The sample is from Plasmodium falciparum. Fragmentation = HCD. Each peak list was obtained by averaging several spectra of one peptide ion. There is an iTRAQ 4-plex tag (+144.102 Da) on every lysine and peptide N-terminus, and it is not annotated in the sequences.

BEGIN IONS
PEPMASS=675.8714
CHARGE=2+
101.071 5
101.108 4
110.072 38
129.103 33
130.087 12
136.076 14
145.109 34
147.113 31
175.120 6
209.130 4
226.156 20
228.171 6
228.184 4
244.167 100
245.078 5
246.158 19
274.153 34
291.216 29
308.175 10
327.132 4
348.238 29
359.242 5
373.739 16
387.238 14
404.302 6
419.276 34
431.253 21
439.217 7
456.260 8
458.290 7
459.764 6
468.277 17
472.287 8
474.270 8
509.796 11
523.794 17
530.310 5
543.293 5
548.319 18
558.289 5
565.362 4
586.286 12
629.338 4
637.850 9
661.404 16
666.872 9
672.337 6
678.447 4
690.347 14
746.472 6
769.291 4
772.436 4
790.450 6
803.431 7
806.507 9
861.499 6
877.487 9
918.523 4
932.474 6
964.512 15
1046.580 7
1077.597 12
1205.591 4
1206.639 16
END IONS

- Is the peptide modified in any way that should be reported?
  The answer is no.

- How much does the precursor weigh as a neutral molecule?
  M = (m/z − 1.00728) × 2 = 1349.728 Da.

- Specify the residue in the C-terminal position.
  K (lysine).

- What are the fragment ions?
  y1 +K 291.216, y2 +G 348.238, y3 +A 419.276, y4 +E 548.319, y5 +L 661.404, y6 +E 790.450, y7 +S 877.487, y8 +S 964.512, y9 +L 1077.597, b1 +E 274.153, b2 +L 387.238, b3 +S 474.270, b5 +SE 690.347, b6 +L 803.431, b7 +E 932.474, y4-H2O 530.310, y6-H2O 772.436, b3-H2O 456.260, b4-H2O 543.293, b5-H2O 672.337, a1 246.158, a2 359.242, precursor-H2O²⁺ 666.872, whole tag 145.109

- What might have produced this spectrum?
  ELSSELEAGK
Certainty: 0.99